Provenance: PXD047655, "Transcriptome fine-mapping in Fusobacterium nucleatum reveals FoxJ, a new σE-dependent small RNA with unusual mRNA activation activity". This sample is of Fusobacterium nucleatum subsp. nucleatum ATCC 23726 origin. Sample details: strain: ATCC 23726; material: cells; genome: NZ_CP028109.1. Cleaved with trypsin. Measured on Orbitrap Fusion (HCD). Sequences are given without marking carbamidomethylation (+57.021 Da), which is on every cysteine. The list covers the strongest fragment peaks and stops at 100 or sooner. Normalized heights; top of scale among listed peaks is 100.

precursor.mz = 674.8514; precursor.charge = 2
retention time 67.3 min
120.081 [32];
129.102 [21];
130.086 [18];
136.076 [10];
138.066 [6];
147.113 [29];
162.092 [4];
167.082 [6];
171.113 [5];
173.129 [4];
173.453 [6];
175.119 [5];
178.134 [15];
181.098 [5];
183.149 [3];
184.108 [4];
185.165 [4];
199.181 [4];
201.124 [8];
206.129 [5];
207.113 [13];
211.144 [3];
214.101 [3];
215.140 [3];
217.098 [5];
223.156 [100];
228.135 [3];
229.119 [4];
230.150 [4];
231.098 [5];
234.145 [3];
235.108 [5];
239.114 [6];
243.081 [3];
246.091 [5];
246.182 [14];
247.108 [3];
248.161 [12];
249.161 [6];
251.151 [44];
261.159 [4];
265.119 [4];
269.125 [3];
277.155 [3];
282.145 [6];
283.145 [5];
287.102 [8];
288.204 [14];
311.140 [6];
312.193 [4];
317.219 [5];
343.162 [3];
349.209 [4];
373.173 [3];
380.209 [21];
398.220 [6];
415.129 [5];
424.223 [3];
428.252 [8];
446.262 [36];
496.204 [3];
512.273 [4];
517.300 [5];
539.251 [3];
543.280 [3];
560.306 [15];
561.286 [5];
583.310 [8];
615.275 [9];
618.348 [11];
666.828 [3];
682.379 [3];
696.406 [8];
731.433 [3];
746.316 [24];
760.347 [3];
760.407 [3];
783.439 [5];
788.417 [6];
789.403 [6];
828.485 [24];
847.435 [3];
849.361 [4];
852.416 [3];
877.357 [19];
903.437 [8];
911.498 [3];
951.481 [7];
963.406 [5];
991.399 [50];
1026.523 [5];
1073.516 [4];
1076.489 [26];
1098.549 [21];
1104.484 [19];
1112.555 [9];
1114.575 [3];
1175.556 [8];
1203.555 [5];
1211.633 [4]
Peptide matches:
1. HIFYLDNPTTK, 0.99
Intensity explained: 48%
Bond coverage: 9 of 10
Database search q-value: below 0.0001
Neutral mass: 1347.688 Da
Residues the ladder does not order: L5-D6
Assignments: 223.156 [a2], 251.151 [b2], 446.262 [y4], 120.081 [Imm-F], 147.113 [y1], 1098.549 [y9], 129.102 [y1-18], 380.209 [b3-18], 130.086 [y1-17], 560.306 [y5], 248.161 [y2], 136.076 [Imm-Y], 428.252 [y4-18], 903.437 [b7], 201.124 [int(LD-28)], 951.481 [y8], 789.403 [b6], 249.161 [int(YL-28)], 788.417 [y7], 398.220 [b3], 311.140 [int(FY)], 283.145 [int(FY-28)], 561.286 [b4], 229.119 [int(LD)], 230.150 [y2-18], 261.159 [int(IF)], 349.209 [y3], 1211.633 [y10], 343.162 [int(LDN)], 277.155 [int(YL)], 539.251 [int(FYLD)], 424.223 [int(IFY)]